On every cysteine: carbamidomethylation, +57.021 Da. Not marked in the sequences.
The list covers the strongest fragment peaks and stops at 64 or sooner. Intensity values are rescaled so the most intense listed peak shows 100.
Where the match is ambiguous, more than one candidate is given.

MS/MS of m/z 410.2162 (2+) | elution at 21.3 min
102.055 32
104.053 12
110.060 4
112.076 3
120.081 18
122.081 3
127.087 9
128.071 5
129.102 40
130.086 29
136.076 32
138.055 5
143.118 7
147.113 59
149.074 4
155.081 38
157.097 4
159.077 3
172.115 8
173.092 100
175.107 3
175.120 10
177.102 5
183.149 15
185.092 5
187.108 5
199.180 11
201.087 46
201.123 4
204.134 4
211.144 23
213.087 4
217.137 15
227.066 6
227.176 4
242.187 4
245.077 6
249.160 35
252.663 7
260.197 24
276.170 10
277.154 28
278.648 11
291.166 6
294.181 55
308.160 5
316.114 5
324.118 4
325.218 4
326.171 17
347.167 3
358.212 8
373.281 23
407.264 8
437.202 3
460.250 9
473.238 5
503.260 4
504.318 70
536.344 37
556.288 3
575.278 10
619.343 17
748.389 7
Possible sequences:
1. AEDPLFK | confident
Chemical formula: C38H58N8O12
Theoretical neutral mass: 818.4174 Da
Mass error: +0.5 ppm
Explained intensity: 62%
Protein match: Fetuin B (fetub, A0A1S3KK24)
Protein positions: 506-512
Protein's organism: Salmo salar
Order not fixed by the main ion series: none
Marked peaks:
102.055: immonium E
120.081: immonium F
129.102: y1-H2O
130.086: y1-NH3
147.113: y1
173.092: a2
183.149: internal-PL-CO
185.092: internal-DP-CO
201.087: b2
211.144: internal-PL
213.087: internal-DP
227.066: internal-ED-H2O
245.077: internal-ED
252.663: y4^2+
276.170: y2-H2O
277.154: y2-NH3
294.181: y2
316.114: b3
326.171: internal-DPL
358.212: internal-PLF
407.264: y3
473.238: internal-DPLF
504.318: y4
619.343: y5
748.389: y6

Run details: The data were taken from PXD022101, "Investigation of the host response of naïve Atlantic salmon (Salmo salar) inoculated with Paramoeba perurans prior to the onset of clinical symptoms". Sample from Salmo salar. The sample: material: blood serum. Enzyme: trypsin. Fragmentation was carried out by HCD, with Q Exactive as the instrument.